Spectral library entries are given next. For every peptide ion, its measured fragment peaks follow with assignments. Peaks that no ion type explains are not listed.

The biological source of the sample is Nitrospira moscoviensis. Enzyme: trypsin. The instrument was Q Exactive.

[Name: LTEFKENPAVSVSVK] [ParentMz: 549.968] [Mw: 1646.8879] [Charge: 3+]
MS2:
120.080, 28 (F immonium)
129.102, 100 (y1-18)
130.085, 21 (y1-17)
147.112, 33 (y1)
187.143, 48 (a2)
197.127, 27 (b2-18)
215.138, 32 (b2)
246.180, 11 (y2)
268.163, 9 (internal PAV)
326.169, 11 (b3-18)
333.213, 31 (y3)
355.197, 19 (internal PAVS)
432.284, 10 (y4)
519.313, 37 (y5)
618.379, 46 (y6)
689.418, 13 (y7)
767.912, 11 (y14^2+)
786.470, 43 (y8)
862.429, 17 (b7)
900.514, 18 (y9)
1029.554, 24 (y10)
Confidence in the match: 99%

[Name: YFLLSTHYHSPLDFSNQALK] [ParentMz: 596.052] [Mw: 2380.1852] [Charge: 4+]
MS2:
183.148, 17 (internal PL-28)
185.127, 6 (internal AL)
201.121, 7 (internal LS)
202.082, 6 (internal SN)
211.143, 11 (internal PL)
233.164, 19 (internal FL-28)
235.106, 7 (internal FS)
239.114, 4 (internal TH)
243.107, 8 (internal NQ)
260.196, 13 (y2)
261.159, 13 (internal FL)
283.143, 100 (a2)
301.128, 6 (internal HY)
311.138, 45 (b2)
314.143, 9 (internal NQA)
326.171, 13 (internal PLD)
331.234, 14 (y3)
401.176, 6 (internal SNQA)
402.172, 6 (internal THY)
424.220, 9 (b3)
459.291, 6 (y4)
573.335, 13 (y5)
643.339, 7 (y6-17)
660.365, 26 (y6)
807.436, 11 (y7)
922.447, 22 (y8)
1132.590, 13 (y10)
1356.683, 5 (y12)
Confidence in the match: 99%